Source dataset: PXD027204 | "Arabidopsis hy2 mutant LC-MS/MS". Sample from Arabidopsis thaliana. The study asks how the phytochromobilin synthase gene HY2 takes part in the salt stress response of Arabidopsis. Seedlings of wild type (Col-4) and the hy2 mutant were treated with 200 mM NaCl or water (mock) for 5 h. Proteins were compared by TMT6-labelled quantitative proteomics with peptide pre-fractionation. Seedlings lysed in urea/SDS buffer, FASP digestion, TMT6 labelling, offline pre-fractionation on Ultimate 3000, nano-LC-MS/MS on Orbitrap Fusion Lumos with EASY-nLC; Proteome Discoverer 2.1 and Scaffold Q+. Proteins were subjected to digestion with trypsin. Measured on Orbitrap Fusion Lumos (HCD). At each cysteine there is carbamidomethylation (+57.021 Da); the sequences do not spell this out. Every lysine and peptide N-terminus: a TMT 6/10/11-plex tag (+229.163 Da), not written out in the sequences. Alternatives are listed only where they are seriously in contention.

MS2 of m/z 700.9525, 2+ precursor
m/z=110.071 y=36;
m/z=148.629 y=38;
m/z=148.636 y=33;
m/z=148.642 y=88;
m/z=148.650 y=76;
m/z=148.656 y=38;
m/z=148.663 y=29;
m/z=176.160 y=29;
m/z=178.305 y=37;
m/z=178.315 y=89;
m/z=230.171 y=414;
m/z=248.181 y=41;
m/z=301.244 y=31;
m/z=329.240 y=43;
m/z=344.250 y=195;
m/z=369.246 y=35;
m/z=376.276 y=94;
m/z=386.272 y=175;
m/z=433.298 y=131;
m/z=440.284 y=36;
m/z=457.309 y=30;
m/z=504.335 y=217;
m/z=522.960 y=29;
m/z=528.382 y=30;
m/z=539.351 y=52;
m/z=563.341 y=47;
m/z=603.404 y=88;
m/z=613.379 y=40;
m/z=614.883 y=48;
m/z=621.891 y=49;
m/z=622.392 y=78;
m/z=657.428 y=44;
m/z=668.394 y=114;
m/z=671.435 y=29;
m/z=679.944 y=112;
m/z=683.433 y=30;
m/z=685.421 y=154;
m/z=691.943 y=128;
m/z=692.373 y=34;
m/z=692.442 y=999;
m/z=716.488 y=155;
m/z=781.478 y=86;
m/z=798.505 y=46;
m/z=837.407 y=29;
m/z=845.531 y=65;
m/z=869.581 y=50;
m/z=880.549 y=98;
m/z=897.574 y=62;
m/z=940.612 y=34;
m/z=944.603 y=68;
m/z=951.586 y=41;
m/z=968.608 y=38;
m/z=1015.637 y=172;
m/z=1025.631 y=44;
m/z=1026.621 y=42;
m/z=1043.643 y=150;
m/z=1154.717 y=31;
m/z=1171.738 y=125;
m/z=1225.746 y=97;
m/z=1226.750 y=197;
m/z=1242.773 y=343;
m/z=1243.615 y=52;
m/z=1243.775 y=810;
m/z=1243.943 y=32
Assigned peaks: 230.171 whole tag, 376.276 y1, 386.272 b1, 433.298 y2, 440.284 b2-NH3, 457.309 b2, 504.335 y3, 528.382 a3, 539.351 b3-NH3, 603.404 y4, 657.428 a4, 668.394 b4-NH3, 685.421 b4, 691.943 prec-H2O++, 692.442 prec-NH3++, 716.488 y5, 781.478 b5-NH3, 798.505 b5, 845.531 y6, 869.581 a6, 880.549 b6-NH3, 897.574 b6, 940.612 a7, 944.603 y7, 951.586 b7-NH3, 968.608 b7, 1015.637 y8, 1025.631 b8
ID: RAVELVAGK
Match confidence: almost certain
Also possible: none
Modified residues: only the fixed ones; Formula: C57[13C]8H115N15[15N]2O16; Monoisotopic mass: 1399.8917 Da; Share of listed intensity explained: 53%; Bonds covered: 8 of 8; Observed mass: 1399.890 Da